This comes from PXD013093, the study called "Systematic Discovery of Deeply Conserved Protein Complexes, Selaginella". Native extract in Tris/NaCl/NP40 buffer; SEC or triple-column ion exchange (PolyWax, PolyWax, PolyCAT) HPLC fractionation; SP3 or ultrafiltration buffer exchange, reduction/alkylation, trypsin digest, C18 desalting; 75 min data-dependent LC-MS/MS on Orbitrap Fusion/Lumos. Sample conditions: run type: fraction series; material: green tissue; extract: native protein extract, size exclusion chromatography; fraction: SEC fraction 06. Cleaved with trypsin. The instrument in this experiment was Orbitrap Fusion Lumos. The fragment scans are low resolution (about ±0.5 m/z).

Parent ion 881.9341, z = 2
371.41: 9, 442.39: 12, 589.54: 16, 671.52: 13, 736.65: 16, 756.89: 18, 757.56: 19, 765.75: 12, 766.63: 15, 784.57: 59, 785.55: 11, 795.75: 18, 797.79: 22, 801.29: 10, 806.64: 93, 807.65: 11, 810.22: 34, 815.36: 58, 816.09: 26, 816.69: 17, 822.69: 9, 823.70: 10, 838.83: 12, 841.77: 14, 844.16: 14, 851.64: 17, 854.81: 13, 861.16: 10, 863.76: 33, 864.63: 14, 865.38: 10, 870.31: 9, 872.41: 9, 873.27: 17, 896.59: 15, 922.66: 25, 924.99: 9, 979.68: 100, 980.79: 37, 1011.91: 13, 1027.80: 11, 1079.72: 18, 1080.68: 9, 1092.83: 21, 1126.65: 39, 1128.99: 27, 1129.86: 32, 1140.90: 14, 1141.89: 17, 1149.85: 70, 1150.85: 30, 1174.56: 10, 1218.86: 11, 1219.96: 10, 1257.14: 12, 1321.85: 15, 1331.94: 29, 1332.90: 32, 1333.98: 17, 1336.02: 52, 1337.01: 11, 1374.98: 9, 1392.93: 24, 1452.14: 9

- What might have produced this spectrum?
  SGPADWGIGADFFAPVR
Probability correct: 0.99

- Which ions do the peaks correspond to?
  979.68 = y9; 1149.85 = y11; 784.57 = b8; 1336.02 = y12; 980.79 = y9 isotope; 810.22 = y15++; 1150.85 = y11 isotope; 922.66 = y8; 1392.93 = b14; 1092.83 = y10; 873.27 = prec-H2O++; 851.64 = y7; 589.54 = y5; 736.65 = y6; 1321.85 = b13; 766.63 = b8-H2O; 671.52 = b7; 442.39 = y4; 838.83 = y16++; 1337.01 = y12 isotope; 1027.80 = b11; 785.55 = b8 isotope; 371.41 = y3

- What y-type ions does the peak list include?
  y3, y4, y5, y6, y7, y8, y9, y10, y11, y12, y15 and y16.

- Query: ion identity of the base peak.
  Assignment for m/z 979.68: y9, i.e. the last 9 residues (GADFFAPVR), charge 1+.

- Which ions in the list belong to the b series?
  b7, b8, b11, b13 and b14.

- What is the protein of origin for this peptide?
  HECT-type E3 ubiquitin transferase (UPL1-1, D8T159), residues 918 to 934 (shared; other genes: 1).